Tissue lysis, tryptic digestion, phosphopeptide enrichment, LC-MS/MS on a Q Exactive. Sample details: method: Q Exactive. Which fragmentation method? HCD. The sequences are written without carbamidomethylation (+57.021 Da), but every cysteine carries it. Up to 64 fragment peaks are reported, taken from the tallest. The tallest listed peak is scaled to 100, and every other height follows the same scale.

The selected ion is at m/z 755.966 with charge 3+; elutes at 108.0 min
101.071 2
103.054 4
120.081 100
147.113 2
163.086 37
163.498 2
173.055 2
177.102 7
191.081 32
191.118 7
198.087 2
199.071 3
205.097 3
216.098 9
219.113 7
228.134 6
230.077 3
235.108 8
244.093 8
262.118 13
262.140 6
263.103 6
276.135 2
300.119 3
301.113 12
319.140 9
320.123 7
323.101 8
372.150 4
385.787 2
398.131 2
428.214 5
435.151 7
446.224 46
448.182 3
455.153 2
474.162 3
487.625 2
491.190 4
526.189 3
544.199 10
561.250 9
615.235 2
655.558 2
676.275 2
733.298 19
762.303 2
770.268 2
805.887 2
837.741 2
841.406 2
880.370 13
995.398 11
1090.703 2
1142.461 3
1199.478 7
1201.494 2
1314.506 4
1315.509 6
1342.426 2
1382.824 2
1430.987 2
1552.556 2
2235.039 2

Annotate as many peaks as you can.
120.08: Imm-F
147.11: y1
163.09: a1
173.06: internal-GD
177.10: internal-GF-CO
191.08: b1
191.12: internal-AF-CO
205.10: internal-GF
219.11: internal-AF
230.08: internal-GGD
235.11: internal-FD-CO
244.09: internal-GDA
262.12: b2
262.14: y2
263.10: internal-FD
300.12: internal-DPS
301.11: internal-AGGD
319.14: b3
320.12: internal-FDG
428.21: y4-H2O
435.15: internal-DGFD
446.22: y4
491.19: b5
561.25: y5
676.28: y6
733.30: y7
880.37: y8
995.40: y9
1142.46: y10
1199.48: y11
1314.51: y12
1315.51: y12 13C

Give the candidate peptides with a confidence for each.
1. [+43.0058]-FAGGDAGDAFDGFDFGDDPSDK - near certain